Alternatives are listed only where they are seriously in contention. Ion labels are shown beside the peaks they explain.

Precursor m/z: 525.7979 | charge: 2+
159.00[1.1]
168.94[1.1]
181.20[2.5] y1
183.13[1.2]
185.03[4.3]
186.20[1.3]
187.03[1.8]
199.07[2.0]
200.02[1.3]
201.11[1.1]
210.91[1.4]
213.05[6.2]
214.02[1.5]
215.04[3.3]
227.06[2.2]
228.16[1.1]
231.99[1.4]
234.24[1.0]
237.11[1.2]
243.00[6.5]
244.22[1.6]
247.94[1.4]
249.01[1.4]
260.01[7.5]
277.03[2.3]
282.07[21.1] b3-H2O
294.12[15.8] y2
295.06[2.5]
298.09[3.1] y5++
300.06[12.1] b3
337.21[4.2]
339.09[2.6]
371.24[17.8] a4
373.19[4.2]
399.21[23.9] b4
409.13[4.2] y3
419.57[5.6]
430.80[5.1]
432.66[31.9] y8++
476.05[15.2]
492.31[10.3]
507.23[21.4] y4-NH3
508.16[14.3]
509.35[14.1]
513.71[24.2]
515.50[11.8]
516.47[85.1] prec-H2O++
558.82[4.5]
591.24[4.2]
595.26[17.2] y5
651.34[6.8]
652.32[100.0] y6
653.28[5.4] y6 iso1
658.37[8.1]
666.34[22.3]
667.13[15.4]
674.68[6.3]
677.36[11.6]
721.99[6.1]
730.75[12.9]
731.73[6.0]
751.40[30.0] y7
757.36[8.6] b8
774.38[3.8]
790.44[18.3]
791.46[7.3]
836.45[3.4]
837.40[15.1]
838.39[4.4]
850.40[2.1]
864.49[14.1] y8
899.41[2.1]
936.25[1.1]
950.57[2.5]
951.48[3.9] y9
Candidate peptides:
* VSLVGADDLR(+6): 0.99
Modifications: a heavy SILAC label on R10
Molecular formula: C38[13C]6H77N13O16
Monoisotopic mass: 1049.5813 Da
Mass error: -0.0 ppm
Bonds covered: 8 of 9
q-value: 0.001
Source protein: Protein scribble homolog (SCRIB, Q14160)
Position in protein: 1377-1386
Species: Homo sapiens
Neutral mass: 1049.581 Da
Order taken from the database: A6-D7

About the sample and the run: Sample origin: Homo sapiens. Experimental condition: strain: Flp-In T-REx 293; material: cells; time: 3 h induction. Peptides were produced with trypsin as the protease. Acquisition was done on LTQ Orbitrap Elite. Expect fragment mass errors of up to 0.5 m/z.